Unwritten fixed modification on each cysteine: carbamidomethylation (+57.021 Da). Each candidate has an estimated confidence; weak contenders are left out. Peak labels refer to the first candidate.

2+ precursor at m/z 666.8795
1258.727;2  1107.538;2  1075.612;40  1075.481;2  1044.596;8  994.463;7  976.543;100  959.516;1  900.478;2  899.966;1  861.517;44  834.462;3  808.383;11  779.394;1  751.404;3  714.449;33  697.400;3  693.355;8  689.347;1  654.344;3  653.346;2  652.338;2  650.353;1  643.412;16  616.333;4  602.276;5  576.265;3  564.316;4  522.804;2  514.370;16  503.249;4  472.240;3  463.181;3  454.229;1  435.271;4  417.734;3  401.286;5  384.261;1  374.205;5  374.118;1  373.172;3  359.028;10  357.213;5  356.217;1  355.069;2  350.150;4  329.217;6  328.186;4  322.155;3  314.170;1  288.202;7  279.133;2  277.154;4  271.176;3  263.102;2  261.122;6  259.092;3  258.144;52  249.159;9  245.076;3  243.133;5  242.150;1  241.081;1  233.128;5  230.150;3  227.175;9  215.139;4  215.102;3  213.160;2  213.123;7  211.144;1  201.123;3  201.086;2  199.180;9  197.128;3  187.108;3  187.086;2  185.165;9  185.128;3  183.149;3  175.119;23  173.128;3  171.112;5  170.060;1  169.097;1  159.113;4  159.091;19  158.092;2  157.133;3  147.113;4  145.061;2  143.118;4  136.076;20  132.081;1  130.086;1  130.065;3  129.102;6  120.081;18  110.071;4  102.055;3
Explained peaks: 102.055 is immonium E, 120.081 is immonium F, 143.118 is int(GL-CO), 145.061 is b2, 158.092 is y1-NH3, 171.112 is int(GL), 175.119 is y1, 185.165 is int(LV-CO), 187.108 is int(VD-CO), 199.180 is int(LL-CO), 201.086 is int(AE), 213.160 is int(LV), 215.102 is int(VD), 215.139 is int(EL-CO), 227.175 is int(LL), 230.150 is a3, 243.133 is int(EL), 258.144 is b3, 263.102 is int(DF), 271.176 is y2-NH3, 288.202 is y2, 314.170 is int(AEL), 328.186 is int(LVD), 329.217 is a4, 356.217 is int(ELL), 357.213 is b4, 384.261 is y3-NH3, 401.286 is y3, 454.229 is b5-H2O, 463.181 is int(DFAE), 472.240 is b5, 514.370 is y4, 643.412 is y5, 714.449 is y6, 861.517 is y7, 959.516 is y8-NH3, 976.543 is y8, 1075.612 is y9
Possible identities:
  SGLVDFAELLLR (prob. 0.99)
Modified residues: none; Molecular formula: C61H101N15O18; Mass error: -0.3 ppm; Intensity explained: 65%; Bonds covered: 10 of 11; Measured neutral mass: 1331.744 Da; Residues whose order the peaks leave open: S1-G2

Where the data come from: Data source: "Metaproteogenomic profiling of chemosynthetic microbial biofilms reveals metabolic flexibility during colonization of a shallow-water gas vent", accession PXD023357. The sample: organism: microbial mat metagenome (Epsilon- and Gammaproteobacteria); material: filamentous microbial biofilm; setting: shallow-water marine gas vent, about 3 m depth; extract: total protein, Laemmli buffer and urea, in-gel trypsin digest; method: label-free nanoLC-MS/MS, C18, Q Exactive HF, data-dependent acquisition. The proteins had been digested by trypsin.